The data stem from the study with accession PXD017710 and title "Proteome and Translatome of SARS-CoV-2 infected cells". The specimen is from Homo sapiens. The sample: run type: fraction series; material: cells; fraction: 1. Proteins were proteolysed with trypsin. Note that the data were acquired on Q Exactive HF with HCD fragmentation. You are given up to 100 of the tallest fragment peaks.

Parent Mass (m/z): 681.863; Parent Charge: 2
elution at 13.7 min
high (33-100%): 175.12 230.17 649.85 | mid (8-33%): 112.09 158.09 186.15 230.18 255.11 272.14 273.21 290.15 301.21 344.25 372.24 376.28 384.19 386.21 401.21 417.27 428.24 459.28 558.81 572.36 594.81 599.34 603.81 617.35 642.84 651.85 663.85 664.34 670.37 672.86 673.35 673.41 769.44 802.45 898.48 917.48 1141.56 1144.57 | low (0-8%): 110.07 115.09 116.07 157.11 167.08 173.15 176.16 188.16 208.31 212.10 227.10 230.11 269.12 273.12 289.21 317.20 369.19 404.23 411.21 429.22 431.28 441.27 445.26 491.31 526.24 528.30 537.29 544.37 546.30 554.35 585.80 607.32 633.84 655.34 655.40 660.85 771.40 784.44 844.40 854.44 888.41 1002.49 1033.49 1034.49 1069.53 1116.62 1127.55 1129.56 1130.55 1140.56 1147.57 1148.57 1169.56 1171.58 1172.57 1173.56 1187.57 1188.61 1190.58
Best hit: [TMT6plex]-AASLTEDRDR (prob. 99%)
PTMs: a TMT 6/10/11-plex tag on the N-terminus
Elemental formula: C52[13C]4H96N17[15N]O21
Calculated mass: 1361.7102 Da
Explained intensity: 51%
Backbone bonds with an ion: 9 of 9
Protein match: Eukaryotic translation initiation factor 4 gamma 1 (EIF4G1, Q04637)
Precursor neutral mass: 1361.711 Da
Stretches of unproven order: none
Peak assignments: 112.09 imm. R-NH3, 157.11 y1-H2O, 158.09 y1-NH3, 175.12 y1, 230.17 intact tag, 272.14 y2-H2O, 273.12 y2-NH3, 273.21 a1, 290.15 y2, 301.21 b1, 344.25 a2, 372.24 b2, 428.24 y3-H2O, 429.22 y3-NH3, 431.28 a3, 441.27 b3-H2O, 459.28 b3, 537.29 b8++, 544.37 a4, 554.35 b4-H2O, 572.36 b4, 585.80 b9-H2O++, 594.81 b9++, 655.40 b5-H2O, 672.86 precursor-H2O++, 673.35 precursor-NH3++, 673.41 b5, 784.44 b6-H2O, 802.45 b6, 917.48 b7, 1171.58 b9-NH3, 1172.57 b9-NH3 isotope, 1188.61 b9